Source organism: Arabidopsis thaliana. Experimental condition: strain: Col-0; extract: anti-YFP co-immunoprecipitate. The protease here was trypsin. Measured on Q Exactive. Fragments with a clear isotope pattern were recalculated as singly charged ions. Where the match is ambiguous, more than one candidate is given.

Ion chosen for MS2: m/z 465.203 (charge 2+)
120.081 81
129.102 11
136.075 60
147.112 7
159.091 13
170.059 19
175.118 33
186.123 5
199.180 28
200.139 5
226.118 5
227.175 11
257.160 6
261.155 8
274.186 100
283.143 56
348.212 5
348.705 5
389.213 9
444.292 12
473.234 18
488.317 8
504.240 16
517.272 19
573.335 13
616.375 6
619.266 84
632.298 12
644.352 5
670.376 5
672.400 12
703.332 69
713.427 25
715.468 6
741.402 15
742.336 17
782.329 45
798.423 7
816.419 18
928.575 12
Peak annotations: 175.118 -> y1+; 274.186 -> y2+; 389.213 -> y3+; 504.240 -> y4+; 619.266 -> y5+; 782.329 -> y6+; 257.160 -> y2-NH3+; 283.143 -> a2+; 120.081 -> F immonium; 136.075 -> Y immonium
Peptide: FYDDDVR
ID confidence: secure
Modified residues: none; Molecular formula: C41H56N10O15; Calculated mass: 928.3927 Da; Share of listed intensity explained: 55%; Bonds covered: 6 of 6; Stretches of unproven order: none